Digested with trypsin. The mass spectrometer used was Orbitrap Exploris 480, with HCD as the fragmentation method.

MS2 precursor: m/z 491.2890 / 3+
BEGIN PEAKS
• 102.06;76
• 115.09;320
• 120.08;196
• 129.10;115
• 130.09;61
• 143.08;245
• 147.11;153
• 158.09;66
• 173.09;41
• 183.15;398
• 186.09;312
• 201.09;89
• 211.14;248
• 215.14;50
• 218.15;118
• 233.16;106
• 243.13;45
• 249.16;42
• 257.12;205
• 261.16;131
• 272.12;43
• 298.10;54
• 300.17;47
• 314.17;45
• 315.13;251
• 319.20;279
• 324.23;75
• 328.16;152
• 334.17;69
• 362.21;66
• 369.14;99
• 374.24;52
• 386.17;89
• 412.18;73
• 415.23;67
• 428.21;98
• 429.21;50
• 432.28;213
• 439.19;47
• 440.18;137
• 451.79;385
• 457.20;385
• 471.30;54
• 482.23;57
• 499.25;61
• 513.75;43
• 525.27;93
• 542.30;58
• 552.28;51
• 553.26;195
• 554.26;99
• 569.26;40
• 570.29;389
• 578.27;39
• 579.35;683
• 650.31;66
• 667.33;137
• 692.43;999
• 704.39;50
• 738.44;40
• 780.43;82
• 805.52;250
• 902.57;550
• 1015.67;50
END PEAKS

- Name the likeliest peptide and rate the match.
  {"AANAEIPIIFLTAK": "99%"}

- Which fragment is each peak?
  102.06 = immonium E | 115.09 = a_2 | 120.08 = immonium F | 129.10 = y_1-H2O | 130.09 = y_1-NH3 | 143.08 = b_2 | 147.11 = y_1 | 158.09 = int(AN-CO) | 173.09 = int(TA) | 183.15 = int(IP-CO) | 186.09 = int(AN) | 201.09 = int(AE) | 211.14 = int(IP) | 215.14 = int(LT) | 218.15 = y_2 | 233.16 = int(IF-CO) | 243.13 = int(EI) | 257.12 = b_3 | 261.16 = int(IF) | 300.17 = a_4 | 314.17 = int(AEI) | 315.13 = int(NAE) | 319.20 = y_3 | 324.23 = int(IPI) | 328.16 = b_4 | 362.21 = int(FLT) | 374.24 = int(IIF) | 386.17 = int(ANAE) | 428.21 = int(NAEI) | 429.21 = a_5 | 432.28 = y_4 | 439.19 = b_5-H2O | 440.18 = b_5-NH3 | 451.79 = y_8++ | 457.20 = b_5 | 471.30 = int(PIIF) | 542.30 = a_6 | 552.28 = b_6-H2O | 553.26 = b_6-NH3 | 570.29 = b_6 | 579.35 = y_5 | 650.31 = b_7-NH3 | 692.43 = y_6 | 780.43 = b_8 | 805.52 = y_7 | 902.57 = y_8

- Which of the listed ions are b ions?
  b2, b3, b4, b5, b6 and b8.

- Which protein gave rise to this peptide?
  Two-component system response regulator (BT_2165, Q8A5S3, Bacteroides thetaiotaomicron), residues 72 to 85; the same sequence is also encoded elsewhere (other genes: 6).

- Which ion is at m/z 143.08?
  m/z 143.08 is assigned as b_2, that is, the first 2 residues (AA), charge 1+.

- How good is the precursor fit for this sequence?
  We calculate m/z 491.2888, so the error is +0.4 ppm.